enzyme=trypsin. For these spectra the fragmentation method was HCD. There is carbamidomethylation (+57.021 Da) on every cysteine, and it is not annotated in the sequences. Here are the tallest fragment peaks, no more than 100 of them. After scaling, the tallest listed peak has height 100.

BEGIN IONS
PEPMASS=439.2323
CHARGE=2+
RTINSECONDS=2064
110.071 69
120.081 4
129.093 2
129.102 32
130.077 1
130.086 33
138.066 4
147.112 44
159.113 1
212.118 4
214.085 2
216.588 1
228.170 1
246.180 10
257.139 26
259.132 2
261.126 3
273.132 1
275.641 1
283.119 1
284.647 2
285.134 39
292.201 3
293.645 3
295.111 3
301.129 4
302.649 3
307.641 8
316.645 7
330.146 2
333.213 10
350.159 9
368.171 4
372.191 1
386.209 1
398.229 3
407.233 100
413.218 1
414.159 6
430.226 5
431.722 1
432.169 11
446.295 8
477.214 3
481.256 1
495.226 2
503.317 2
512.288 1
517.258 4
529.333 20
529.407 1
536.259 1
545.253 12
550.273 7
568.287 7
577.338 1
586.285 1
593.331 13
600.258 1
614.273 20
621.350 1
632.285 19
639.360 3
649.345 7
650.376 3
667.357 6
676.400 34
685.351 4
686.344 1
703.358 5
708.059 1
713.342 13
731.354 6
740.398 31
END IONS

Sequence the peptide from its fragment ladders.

The precursor's neutral mass is 876.450 Da, given m/z 439.2323 and charge 2+.

y series (read from the C-terminus; start 19.018, water plus a proton):
y1 147.112: +128.094 = K
y2 246.180: +99.068 = V
y3 333.213: +87.033 = S
y4 446.295: +113.082 = L/I
y5 593.331: +147.036 = M(+15.99)
y6 740.398: +147.067 = F
Gap from the last y ion to MH+: 137.06 = H

b ions, from the N-terminus, starting at a proton (1.007):
b2 285.134: +284.127 = possibly F + H
b3 432.169: +147.035 = M(+15.99)
b4 545.253: +113.084 = L/I
b5 632.285: +87.032 = S
b6 731.354: +99.069 = V
What remains between the final b ion and the whole peptide (MH+, less water)? 128.09 = K

The matching sequence is HFM(ox)LSVK, which has a calculated mass of 876.453 Da. The ladders do not distinguish L from I.

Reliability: confident
Explained peaks: 407.233 [precursor-CH4SO(2+)]; 110.071 [imm(H)]; 147.112 [y1]; 285.134 [b2]; 676.400 [y6-CH4SO]; 130.086 [y1-NH3]; 129.102 [y1-H2O]; 740.398 [y6]; 257.139 [a2]; 529.333 [y5-CH4SO]; 614.273 [b5-H2O]; 632.285 [b5]; 593.331 [y5]; 713.342 [b6-H2O]; 545.253 [b4]; 432.169 [b3]; 246.180 [y2]; 333.213 [y3]; 446.295 [y4]; 307.641 [b5-H2O(2+)]; 316.645 [b5(2+)]; 568.287 [b5-CH4SO]; 731.354 [b6]; 414.159 [b3-H2O]; 667.357 [b6-CH4SO]; 430.226 [precursor-H2O(2+)]; 703.358 [a6]; 517.258 [a4]; 120.081 [imm(F)]; 368.171 [b3-CH4SO]; 295.111 [internal-FM(ox)]; 261.126 [internal-M(ox)L]; 495.226 [internal-FM(ox)LS]; 228.170 [y2-H2O]; 481.256 [b4-CH4SO]; 273.132 [b4(2+)]